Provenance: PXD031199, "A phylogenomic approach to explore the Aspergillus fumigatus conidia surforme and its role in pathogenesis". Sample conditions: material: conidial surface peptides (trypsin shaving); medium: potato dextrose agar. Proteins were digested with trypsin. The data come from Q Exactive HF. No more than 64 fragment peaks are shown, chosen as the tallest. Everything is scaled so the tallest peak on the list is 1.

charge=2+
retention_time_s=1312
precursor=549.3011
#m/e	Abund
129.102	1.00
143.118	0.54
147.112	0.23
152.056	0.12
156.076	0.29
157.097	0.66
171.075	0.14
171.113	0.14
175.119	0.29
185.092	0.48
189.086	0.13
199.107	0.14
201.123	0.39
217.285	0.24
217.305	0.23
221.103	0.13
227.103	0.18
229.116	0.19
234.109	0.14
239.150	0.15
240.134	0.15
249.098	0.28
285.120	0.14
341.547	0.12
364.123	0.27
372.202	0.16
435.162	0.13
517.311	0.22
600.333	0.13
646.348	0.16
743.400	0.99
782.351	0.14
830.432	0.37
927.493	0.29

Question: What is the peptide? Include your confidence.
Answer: AVPSPENQKK [0.99]

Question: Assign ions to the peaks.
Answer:
y1-H2O: 129.102
a2: 143.118
y1: 147.112
b2: 171.113
y6++: 372.202
y4: 517.311
y5: 646.348
y6: 743.400
y7: 830.432
y8: 927.493

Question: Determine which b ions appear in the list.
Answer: b2.

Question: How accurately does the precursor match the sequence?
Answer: 0.0 ppm, based on a calculated m/z of 549.3011.

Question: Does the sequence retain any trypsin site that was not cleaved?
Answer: 1 missed: after K9.

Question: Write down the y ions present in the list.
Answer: y1, y4, y5, y6, y7 and y8.